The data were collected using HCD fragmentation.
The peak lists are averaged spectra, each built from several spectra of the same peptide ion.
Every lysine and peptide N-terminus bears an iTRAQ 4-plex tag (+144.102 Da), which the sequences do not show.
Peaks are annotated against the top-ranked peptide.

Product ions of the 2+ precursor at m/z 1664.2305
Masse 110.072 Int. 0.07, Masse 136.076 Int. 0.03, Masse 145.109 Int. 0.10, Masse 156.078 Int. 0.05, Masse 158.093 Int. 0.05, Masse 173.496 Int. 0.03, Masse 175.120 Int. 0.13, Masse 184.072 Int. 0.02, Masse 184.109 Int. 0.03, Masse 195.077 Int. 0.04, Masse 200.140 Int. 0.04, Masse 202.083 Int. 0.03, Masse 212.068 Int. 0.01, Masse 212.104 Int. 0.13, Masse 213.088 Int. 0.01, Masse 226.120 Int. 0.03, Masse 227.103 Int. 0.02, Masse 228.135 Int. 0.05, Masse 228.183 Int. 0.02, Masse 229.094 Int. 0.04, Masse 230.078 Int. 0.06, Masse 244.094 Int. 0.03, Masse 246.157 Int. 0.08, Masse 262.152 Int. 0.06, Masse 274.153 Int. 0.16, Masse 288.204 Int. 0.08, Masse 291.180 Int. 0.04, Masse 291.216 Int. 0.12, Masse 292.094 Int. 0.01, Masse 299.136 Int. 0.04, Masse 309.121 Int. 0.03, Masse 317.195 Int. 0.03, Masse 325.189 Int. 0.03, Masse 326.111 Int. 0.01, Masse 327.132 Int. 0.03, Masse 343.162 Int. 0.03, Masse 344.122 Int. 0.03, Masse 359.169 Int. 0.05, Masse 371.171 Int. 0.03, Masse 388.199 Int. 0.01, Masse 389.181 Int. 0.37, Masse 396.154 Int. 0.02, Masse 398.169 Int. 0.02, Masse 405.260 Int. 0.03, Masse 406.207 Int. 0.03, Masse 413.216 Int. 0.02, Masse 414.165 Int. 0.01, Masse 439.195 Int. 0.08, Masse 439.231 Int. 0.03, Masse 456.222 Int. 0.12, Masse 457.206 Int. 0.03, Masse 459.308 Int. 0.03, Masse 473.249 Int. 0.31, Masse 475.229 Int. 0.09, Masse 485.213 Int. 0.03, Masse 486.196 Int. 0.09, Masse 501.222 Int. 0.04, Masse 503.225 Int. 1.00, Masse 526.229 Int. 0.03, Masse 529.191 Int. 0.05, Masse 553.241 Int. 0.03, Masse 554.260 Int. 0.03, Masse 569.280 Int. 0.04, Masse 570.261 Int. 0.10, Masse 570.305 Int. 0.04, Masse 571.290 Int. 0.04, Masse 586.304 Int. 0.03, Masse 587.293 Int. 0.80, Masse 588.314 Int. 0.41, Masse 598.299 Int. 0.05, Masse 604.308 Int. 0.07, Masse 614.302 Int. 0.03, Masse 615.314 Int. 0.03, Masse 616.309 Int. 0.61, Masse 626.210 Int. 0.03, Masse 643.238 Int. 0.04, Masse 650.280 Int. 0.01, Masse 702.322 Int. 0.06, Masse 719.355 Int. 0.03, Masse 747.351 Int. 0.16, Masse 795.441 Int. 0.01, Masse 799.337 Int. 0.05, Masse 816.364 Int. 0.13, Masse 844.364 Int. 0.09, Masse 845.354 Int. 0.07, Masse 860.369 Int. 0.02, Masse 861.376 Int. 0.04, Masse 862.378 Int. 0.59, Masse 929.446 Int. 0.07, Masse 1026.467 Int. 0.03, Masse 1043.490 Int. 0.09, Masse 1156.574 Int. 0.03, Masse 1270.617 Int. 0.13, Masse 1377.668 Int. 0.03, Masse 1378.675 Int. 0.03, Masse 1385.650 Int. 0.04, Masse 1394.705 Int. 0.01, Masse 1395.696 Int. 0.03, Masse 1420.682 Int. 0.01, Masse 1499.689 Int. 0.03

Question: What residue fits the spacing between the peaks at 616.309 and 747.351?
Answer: The interval measures 131.042 and matches methionine (M), residue mass 131.040.

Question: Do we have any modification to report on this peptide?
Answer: No, none.

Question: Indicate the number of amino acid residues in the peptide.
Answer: Residues: 28.

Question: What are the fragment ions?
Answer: 175.120 -> y(1)+ +R, 262.152 -> y(2)+ +S, 473.249 -> y(4)+ +PN, 587.293 -> y(5)+ +N, 702.322 -> y(6)+ +D, 816.364 -> y(7)+ +N, 929.446 -> y(8)+ +I, 1043.490 -> y(9)+ +N, 1156.574 -> y(10)+ +L, 1270.617 -> y(11)+ +N, 1385.650 -> y(12)+ +D, 1499.689 -> y(13)+ +N, 274.153 -> b(1)+ +E, 389.181 -> b(2)+ +D, 503.225 -> b(3)+ +N, 616.309 -> b(4)+ +I, 747.351 -> b(5)+ +M, 862.378 -> b(6)+ +D, 158.093 -> y(1)-NH3+, 359.169 -> y(3)-NH3+, 456.222 -> y(4)-NH3+, 569.280 -> y(5)-H2O+, 570.261 -> y(5)-NH3+, 799.337 -> y(7)-NH3+, 1026.467 -> y(9)-NH3+, 371.171 -> b(2)-H2O+, 485.213 -> b(3)-H2O+, 486.196 -> b(3)-NH3+, 598.299 -> b(4)-H2O+, 844.364 -> b(6)-H2O+, 845.354 -> b(6)-NH3+, 246.157 -> a(1)+, 475.229 -> a(3)+, 588.314 -> a(4)+, 719.355 -> a(5)+, 184.072 -> int NS-H2O, 184.109 -> int NP-CO, 200.140 -> int NI-CO, 202.083 -> int NS, 212.104 -> int NP, 213.088 -> int DP, 228.135 -> int NI, 230.078 -> int DN, 299.136 -> int PNS, 325.189 -> int PNI, 327.132 -> int PDN, 343.162 -> int DNI, 344.122 -> int NDN, 414.165 -> int PDNS, 439.231 -> int NPNI, 457.206 -> int NIND, 529.191 -> int PDNSD, 554.260 -> int PNIND, 643.238 -> int PDNSDN, 145.109 -> intact tag

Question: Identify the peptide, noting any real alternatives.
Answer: EDNIMDPDNSDNPNINDNLNINDNPNSR
Estimated confidence: very high, 99%

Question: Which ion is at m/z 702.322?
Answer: Ion y(6)+ is the peak at m/z 702.322: the last 6 residues (DNPNSR), charge 1+.